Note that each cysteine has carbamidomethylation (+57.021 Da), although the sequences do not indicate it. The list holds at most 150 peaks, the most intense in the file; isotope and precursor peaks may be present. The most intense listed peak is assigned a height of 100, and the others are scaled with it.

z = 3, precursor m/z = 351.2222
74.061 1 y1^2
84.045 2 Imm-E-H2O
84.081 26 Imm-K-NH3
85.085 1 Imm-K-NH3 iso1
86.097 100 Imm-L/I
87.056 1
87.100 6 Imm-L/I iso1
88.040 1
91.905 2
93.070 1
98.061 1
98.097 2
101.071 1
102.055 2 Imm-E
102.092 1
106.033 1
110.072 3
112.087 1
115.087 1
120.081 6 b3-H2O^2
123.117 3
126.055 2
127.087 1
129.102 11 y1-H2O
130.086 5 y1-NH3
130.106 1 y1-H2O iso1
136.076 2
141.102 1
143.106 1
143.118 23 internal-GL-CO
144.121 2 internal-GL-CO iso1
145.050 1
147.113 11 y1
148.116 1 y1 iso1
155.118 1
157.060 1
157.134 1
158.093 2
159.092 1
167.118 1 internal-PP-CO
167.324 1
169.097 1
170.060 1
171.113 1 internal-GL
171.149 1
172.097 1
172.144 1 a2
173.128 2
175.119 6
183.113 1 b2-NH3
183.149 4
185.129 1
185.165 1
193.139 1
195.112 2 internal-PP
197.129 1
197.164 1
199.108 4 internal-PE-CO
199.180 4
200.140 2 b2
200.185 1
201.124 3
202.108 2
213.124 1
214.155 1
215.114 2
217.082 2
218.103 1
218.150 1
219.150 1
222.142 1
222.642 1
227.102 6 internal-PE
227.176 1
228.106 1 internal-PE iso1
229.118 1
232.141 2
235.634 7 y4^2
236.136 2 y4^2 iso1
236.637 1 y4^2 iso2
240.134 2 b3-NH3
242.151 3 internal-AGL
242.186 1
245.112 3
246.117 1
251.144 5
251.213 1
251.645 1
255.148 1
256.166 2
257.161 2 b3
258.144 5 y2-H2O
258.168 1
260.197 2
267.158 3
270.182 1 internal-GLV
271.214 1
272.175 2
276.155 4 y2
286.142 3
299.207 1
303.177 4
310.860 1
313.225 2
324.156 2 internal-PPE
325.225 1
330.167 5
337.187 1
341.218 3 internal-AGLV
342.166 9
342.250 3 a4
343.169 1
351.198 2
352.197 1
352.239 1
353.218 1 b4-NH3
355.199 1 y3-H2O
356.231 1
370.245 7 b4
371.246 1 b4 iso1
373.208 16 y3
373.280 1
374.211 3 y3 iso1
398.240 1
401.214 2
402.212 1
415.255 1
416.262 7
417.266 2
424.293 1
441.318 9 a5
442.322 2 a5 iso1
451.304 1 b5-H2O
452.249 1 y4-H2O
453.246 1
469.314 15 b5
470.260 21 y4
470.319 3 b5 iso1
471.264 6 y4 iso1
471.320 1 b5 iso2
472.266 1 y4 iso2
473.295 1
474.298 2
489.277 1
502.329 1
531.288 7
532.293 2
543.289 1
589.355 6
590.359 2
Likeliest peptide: KAGLVIPPEK
Assignment confidence: 99%
Next best: none
Mods: none; Explained intensity: 68%; From protein: Large ribosomal subunit protein mL45 (MRPL45, Q9BRJ2); Protein positions: 62-71; Order taken from the database: K1-A2

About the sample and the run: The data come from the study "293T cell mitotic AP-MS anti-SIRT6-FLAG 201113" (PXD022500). The sample is from Homo sapiens. The sample: strain: HEK293T; material: cells; treatment: paclitaxel (mitotic arrest); time: mitosis; medium: DMEM with 10% fetal bovine serum; extract: anti-FLAG immunoprecipitation, in-gel digest. The peptides result from digestion with trypsin. Instrument: Q Exactive HF (fragmentation by HCD).